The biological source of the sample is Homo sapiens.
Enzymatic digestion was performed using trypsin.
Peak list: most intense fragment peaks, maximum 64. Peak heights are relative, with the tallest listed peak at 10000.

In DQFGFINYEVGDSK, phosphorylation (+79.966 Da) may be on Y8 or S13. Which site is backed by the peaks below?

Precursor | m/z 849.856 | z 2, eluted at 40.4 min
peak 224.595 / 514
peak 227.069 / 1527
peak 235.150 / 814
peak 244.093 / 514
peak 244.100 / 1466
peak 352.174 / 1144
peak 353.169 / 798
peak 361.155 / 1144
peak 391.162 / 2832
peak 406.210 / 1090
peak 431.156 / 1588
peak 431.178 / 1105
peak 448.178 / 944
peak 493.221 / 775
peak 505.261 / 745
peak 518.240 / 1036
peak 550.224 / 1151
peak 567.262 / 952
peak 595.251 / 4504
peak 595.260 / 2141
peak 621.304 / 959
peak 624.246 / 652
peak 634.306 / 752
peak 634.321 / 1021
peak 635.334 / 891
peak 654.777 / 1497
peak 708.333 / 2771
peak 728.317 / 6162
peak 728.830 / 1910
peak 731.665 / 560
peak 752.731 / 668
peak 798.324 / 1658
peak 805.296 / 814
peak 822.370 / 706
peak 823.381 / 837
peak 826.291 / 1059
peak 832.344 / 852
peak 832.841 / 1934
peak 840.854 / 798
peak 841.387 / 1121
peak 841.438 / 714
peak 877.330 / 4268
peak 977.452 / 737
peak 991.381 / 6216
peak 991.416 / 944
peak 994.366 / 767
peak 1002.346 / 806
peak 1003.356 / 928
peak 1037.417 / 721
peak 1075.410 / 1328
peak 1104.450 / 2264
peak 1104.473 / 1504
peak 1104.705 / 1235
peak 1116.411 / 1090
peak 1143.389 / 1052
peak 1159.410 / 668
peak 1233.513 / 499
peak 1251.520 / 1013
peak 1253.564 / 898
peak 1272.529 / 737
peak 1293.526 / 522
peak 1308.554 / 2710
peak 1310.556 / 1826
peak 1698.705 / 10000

The modification sits at Y8, so the peptide is DQFGFINY[Phospho]EVGDSK. y5 at 505.261, y6 at 634.306 and b10 at 1293.526: consistent with Y8, not with S13.

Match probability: 99%
Ions assigned:
  505.261 y5
  634.306 y6
  877.330 y7
  991.381 y8
  1104.450 y9
  1251.520 y10
  1308.554 y11
  654.777 y11 2+
  728.317 y12 2+
  244.093 b2
  391.162 b3
  448.178 b4
  595.251 b5
  708.333 b6
  822.370 b7
  1293.526 b10
  1233.513 y10-H2O
  227.069 b2-NH3
  431.156 b4-NH3
  840.854 precursor-H2O 2+
  1698.705 precursor